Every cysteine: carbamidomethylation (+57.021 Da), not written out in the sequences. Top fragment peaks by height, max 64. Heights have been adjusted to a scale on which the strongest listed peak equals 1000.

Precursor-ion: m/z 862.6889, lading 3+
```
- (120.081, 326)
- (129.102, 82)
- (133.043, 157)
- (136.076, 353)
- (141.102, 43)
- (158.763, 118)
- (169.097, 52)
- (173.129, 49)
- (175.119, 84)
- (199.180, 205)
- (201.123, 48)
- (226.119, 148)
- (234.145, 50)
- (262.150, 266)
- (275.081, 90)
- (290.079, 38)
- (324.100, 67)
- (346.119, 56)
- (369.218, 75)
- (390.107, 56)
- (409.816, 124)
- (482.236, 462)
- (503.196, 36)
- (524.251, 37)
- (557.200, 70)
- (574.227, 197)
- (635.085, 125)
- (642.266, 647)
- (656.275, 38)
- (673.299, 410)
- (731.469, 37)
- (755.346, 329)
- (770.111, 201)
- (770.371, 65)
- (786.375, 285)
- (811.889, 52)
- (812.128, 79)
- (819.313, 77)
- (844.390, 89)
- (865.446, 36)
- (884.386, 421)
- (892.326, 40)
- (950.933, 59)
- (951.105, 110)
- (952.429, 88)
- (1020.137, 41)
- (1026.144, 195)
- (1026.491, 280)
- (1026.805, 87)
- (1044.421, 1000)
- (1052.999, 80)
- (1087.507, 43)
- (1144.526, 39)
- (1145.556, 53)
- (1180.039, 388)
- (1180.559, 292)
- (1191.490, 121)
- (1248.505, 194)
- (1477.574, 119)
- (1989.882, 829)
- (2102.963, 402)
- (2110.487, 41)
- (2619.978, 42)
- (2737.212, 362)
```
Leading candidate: VENCAVIYCNDGFCELCGYSR [0.99]
Elemental formula: C107H160N30O37S4; Calculated monoisotopic mass: 2585.0444 Da; Share of listed intensity explained: 54%; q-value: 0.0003; Protein: Voltage-gated inwardly rectifying potassium channel KCNH2 (KCNH2, Q12809); Protein's organism: Homo sapiens
Ion assignments:
- imm F, 120.081
- imm C(cam), 133.043
- imm Y, 136.076
- y1, 175.119
- a2, 201.123
- y2, 262.150
- int(NC), 275.081
- int(CE), 290.079
- int(YC), 324.100
- int(NCA), 346.119
- int(CND), 390.107
- y4, 482.236
- b4, 503.196
- b5-NH3, 557.200
- b5, 574.227
- y5, 642.266
- b6-NH3, 656.275
- b6, 673.299
- y6, 755.346
- b7, 786.375
- y13 2+, 819.313
- y7, 884.386
- y14-NH3 2+, 892.326
- y8, 1044.421
- y9, 1191.490
- y10, 1248.505
- y12, 1477.574

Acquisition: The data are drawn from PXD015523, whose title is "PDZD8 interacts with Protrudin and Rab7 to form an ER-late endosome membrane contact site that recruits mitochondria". The sample is from Homo sapiens. Conditions of this sample: strain: HCT116; material: cells; treatment: DSP crosslinking; extract: immunoprecipitation, on-bead tryptic digest. Peptides were produced with trypsin as the protease. The instrument in this experiment was Q Exactive Plus. Note that fragments of known charge are reported as if singly charged.